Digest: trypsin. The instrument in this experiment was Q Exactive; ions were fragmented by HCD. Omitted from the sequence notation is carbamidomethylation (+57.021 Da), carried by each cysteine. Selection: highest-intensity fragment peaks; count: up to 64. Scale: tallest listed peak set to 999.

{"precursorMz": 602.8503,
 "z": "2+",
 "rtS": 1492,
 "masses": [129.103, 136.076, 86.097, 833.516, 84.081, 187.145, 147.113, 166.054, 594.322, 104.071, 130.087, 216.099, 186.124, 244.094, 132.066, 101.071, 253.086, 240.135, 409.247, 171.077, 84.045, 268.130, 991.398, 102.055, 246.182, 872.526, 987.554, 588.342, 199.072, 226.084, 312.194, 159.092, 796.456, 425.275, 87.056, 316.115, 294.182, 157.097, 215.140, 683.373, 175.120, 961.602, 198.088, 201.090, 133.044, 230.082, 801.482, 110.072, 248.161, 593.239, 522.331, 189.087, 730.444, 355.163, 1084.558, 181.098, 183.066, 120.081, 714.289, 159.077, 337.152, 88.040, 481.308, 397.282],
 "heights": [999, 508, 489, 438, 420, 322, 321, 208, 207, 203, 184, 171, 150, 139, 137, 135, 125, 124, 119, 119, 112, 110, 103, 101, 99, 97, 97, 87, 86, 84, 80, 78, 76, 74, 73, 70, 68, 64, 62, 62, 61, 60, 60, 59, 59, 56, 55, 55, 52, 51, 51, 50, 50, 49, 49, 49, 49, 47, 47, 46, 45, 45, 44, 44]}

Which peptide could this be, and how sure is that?
NEKPTIIYVK (99%)

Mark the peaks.
147.113 = y1, 246.182 = y2, 409.247 = y3, 522.331 = y4, 833.516 = y7, 961.602 = y8, 481.308 = y8^2, 244.094 = b2, 683.373 = b6, 796.456 = b7, 129.103 = y1-H2O, 130.087 = y1-NH3, 226.084 = b2-H2O, 355.163 = b3-NH3, 87.056 = a1, 216.099 = a2, 294.182 = internal PTI-H2O, 312.194 = internal PTI, 425.275 = internal PTII, 588.342 = internal PTIIY, 84.045 = E-H2O immonium, 84.081 = K-NH3 immonium, 86.097 = L/I immonium, 102.055 = E immonium, 136.076 = Y immonium

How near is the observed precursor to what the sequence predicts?
Theoretical m/z = 602.8504, thus error = -0.2 ppm.